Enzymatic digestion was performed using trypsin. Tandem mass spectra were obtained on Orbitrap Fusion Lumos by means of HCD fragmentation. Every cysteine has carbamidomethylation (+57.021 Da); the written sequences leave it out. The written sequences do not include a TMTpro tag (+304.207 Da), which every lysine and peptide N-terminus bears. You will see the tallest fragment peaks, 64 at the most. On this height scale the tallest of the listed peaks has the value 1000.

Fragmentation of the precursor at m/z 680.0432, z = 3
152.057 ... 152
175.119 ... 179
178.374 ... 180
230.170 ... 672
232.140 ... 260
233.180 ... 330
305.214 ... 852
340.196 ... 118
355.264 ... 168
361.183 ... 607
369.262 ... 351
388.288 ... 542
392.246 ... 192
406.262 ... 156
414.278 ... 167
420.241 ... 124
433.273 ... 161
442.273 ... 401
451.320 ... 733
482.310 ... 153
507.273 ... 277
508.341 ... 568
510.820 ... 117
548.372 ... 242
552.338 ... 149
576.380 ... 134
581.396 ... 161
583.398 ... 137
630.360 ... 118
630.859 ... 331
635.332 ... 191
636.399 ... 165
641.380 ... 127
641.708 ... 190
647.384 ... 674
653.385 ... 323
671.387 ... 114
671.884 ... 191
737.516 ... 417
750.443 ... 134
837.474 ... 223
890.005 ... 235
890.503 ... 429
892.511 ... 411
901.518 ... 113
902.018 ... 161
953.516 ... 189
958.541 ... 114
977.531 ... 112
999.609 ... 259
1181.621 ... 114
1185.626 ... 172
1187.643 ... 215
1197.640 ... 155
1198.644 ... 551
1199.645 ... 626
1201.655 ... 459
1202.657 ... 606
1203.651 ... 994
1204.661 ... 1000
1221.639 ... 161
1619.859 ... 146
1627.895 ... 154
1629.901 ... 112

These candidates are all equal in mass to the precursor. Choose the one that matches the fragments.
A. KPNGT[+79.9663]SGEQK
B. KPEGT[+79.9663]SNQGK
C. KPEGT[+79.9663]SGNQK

B
b and y ions with a match: 3 for A, 10 for B and 8 for C.

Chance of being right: 98%
Peak assignments: 305.214 whole tag | 451.320 y1 | 647.384 prec-H3PO4³⁺ | 1202.657 b5 iso1 | 508.341 y2 | 1201.655 b5 | 737.516 b1 | 369.262 b1²⁺ | 837.474 y5 | 636.399 y3 | 482.310 b3²⁺ | 552.338 b5-H3PO4²⁺ | 750.443 y4 | 510.820 b4²⁺ | 977.531 y7-H3PO4